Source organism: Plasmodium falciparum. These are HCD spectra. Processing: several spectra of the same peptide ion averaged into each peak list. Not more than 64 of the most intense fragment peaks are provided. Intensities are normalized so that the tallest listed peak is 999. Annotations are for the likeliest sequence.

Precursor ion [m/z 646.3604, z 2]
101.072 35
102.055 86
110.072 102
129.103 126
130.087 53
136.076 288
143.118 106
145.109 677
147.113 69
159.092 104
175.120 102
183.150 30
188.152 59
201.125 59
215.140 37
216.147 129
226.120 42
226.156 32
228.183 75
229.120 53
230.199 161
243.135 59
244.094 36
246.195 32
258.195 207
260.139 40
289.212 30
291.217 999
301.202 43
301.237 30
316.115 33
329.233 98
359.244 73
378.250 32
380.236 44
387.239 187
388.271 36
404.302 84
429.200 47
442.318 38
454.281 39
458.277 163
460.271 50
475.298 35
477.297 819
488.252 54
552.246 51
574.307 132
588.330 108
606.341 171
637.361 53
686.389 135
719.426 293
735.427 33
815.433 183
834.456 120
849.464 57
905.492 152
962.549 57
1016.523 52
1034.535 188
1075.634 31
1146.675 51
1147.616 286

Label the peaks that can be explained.
y1 (291.22) | y2 (477.30) | cleaved tag (145.11) | y4 (719.43) | b1 (258.20) | y7 (1034.54) | b2 (387.24) | b6 (815.43) | y3 (606.34) | b3 (458.28) | a1 (230.20) | y6 (905.49) | b5 (686.39) | y5 (834.46) | y3-H2O (588.33) | imm(W) (159.09) | imm(E) (102.06) | a2 (359.24) | internal-LE (243.14) | internal-DL-CO (201.13) | internal-DL (229.12) | precursor-H2O++ (637.36) | y7-H2O (1016.52) | y2-NH3 (460.27) | internal-EADL (429.20) | internal-LE-CO (215.14) | internal-EAD (316.12)

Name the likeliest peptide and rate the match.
{"[iTRAQ4plex]-LEADLEWK[iTRAQ4plex]": 0.99}

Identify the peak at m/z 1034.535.
You are looking at y7 at m/z 1034.535, which corresponds to the last 7 residues (EADLEWK), charge 1+.

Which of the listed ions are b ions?
b1, b2, b3, b5 and b6.

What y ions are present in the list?
y1, y2, y3, y4, y5, y6 and y7.